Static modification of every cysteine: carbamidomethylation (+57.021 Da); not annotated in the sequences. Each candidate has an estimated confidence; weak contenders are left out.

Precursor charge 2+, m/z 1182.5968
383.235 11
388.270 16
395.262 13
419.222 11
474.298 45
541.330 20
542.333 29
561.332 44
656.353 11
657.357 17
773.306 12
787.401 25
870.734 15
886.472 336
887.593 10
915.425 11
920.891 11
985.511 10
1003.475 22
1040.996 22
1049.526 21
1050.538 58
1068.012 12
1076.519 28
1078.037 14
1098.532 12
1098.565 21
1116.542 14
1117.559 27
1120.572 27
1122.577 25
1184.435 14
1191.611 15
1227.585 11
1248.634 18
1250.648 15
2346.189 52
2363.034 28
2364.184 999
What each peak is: 474.298 y4, 561.332 y5, 886.472 y8, 1049.526 y9, 1120.572 y10, 1191.611 y11, 1248.634 y12, 1040.996 y20^2, 1076.519 y21^2, 541.330 b6, 656.353 b7, 787.401 b8, 1003.475 b10, 1116.542 b11, 657.357 y6-18, 1068.012 y21-17^2, 1098.565 b11-18, 2364.184 parent
First choice: VIAGSIDMDTIGAAYPNNSSVIR
Match confidence: 99%
Runners-up: none close
PTMs: none; Error: -0.0 ppm; Intensity explained: 81%; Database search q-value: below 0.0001; Measured neutral mass: 2363.179 Da

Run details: Digested with trypsin.